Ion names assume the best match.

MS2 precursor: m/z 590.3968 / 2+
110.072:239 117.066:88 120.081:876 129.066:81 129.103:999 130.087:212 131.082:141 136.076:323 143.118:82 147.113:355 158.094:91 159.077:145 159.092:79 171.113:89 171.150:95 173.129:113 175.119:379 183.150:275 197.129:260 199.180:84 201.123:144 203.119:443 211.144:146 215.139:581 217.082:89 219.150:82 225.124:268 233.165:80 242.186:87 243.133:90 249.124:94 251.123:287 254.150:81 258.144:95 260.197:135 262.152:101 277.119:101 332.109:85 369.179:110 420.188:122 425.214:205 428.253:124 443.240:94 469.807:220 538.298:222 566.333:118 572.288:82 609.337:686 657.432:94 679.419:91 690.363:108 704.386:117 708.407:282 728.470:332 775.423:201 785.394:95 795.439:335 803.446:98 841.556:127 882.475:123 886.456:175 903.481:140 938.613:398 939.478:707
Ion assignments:
147.113	y1 +K
260.197	y2 +L
657.432	y6
728.470	y7 +A
841.556	y8 +L
938.613	y9 +P
469.807	y9^2
242.186	b2 +KL
129.103	y1-H2O
130.087	y1-NH3
Proposed sequence: KLPLAGQVLLK (prob. 90%)
Molecular formula: C56H102N14O13
Theoretical neutral mass: 1178.7751 Da
Precursor error: +3.4 ppm
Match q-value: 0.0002
From protein: Insulin-like growth factor 2 mRNA-binding protein 2 (IGF2BP2, Q9Y6M1)
Protein positions: 27-37
Order not fixed by the main ion series: K1-L2, G6-L9
Likely co-fragmented peptide: ELGSSVALYSR/2 at m/z 591.31, with y1 175.119, b2 243.133, y2 262.152, y3 425.214, y4 538.298, y5 609.337, y6 708.407, y7 795.439, y8 882.475

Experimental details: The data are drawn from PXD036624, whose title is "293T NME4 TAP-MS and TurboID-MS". The specimen is from Homo sapiens. For digestion, trypsin was used. Fragmentation: HCD; instrument: Q Exactive HF.